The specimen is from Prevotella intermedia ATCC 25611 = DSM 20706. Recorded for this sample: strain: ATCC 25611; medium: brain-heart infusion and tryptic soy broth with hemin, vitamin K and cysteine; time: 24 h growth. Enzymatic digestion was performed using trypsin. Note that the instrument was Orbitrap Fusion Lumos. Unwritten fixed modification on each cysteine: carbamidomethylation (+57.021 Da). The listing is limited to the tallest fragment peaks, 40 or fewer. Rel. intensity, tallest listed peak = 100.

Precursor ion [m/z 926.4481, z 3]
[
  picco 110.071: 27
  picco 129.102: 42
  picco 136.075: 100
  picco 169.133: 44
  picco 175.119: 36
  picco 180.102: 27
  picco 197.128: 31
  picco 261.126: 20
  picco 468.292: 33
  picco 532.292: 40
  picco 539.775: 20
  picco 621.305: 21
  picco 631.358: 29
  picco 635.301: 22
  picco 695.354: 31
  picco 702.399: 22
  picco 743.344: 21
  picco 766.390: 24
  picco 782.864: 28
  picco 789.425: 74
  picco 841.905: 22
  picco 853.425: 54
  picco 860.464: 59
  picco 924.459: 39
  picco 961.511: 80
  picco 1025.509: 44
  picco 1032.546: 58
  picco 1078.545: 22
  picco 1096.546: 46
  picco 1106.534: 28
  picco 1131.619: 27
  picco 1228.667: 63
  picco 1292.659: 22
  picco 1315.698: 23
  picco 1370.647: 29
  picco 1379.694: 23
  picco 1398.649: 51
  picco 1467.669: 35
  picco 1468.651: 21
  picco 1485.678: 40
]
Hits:
  KFRPNEGNYYESPVATASAYPLM[Oxidation]R [probable, 90%]
  KFRPNEGNYYESPVATASAYP[Oxidation]LMR [outside chance, 5%]
Mods: oxidation on M23
Monoisotopic mass: 2776.3279 Da
Precursor mass error: -2.0 ppm
Explained intensity: 89%
Bond coverage: 12 of 23
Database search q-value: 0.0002
Peptide ends: one end was not made by the enzyme
Ions assigned, taking the likeliest candidate: 175.119 (y1), 532.292 (y4), 695.354 (y5), 766.390 (y6), 853.425 (y7), 924.459 (y8), 1025.509 (y9), 1096.546 (y10), 1292.659 (y12), 1379.694 (y13), 1106.534 (b9), 635.301 (b10++), 1398.649 (b11), 1485.678 (b12), 743.344 (b12++), 468.292 (y4-CH4SO), 631.358 (y5-CH4SO), 789.425 (y7-CH4SO), 860.464 (y8-CH4SO), 961.511 (y9-CH4SO), 1032.546 (y10-CH4SO), 1078.545 (y10-H2O), 539.775 (y10-H2O++), 1131.619 (y11-CH4SO), 1228.667 (y12-CH4SO), 1315.698 (y13-CH4SO), 1467.669 (b12-H2O), 1468.651 (b12-NH3), 782.864 (b13-H2O++), 1370.647 (a11), 169.133 (int PV-CO), 197.128 (int PV), 261.126 (int LM[Oxidation]), 136.075 (Y immonium)